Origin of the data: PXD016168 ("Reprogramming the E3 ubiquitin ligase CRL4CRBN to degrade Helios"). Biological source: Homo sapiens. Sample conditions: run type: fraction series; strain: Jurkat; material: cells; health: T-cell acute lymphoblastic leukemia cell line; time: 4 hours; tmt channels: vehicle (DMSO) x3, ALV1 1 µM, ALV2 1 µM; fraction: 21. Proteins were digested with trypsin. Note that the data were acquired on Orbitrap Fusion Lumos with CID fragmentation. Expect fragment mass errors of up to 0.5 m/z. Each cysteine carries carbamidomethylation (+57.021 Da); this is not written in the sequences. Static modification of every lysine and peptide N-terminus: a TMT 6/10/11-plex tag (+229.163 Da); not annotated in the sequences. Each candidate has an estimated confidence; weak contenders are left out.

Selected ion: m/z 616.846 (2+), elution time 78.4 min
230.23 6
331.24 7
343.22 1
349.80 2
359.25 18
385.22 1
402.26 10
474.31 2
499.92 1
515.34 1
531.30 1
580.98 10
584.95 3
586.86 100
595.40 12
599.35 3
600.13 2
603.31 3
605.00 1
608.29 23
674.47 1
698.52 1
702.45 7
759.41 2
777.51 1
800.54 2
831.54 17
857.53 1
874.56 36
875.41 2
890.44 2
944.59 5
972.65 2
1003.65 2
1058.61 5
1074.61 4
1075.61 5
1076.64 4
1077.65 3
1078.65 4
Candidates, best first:
1. EPFVELNR	0.99
PTMs: only the fixed ones | Chemical formula: C53[13C]4H90N13[15N]O16 | Monoisotopic mass: 1231.6764 Da | Intensity explained: 35% | Bond coverage: 6 of 7 | Organism: Homo sapiens | Precursor neutral mass: 1231.677 Da | Order not fixed by the main ion series: P2-F3
Marked peaks:
230.23 6 unknown
331.24 7 a_1
343.22 1 unknown
349.80 2 unknown
359.25 18 b_1
385.22 1 unknown
402.26 10 y_3
474.31 2 unknown
499.92 1 unknown
515.34 1 unknown
531.30 1 unknown
580.98 10 unknown
584.95 3 unknown
586.86 100 unknown
595.40 12 unknown
599.35 3 unknown
600.13 2 unknown
603.31 3 b_3
605.00 1 unknown
608.29 23 unknown
674.47 1 unknown
698.52 1 unknown
702.45 7 b_4
759.41 2 y_6-H2O
777.51 1 unknown
800.54 2 unknown
831.54 17 b_5
857.53 1 unknown
874.56 36 y_7
875.41 2 y_7 isotope
890.44 2 unknown
944.59 5 b_6
972.65 2 unknown
1003.65 2 unknown
1058.61 5 b_7
1074.61 4 unknown
1075.61 5 unknown
1076.64 4 unknown
1077.65 3 unknown
1078.65 4 unknown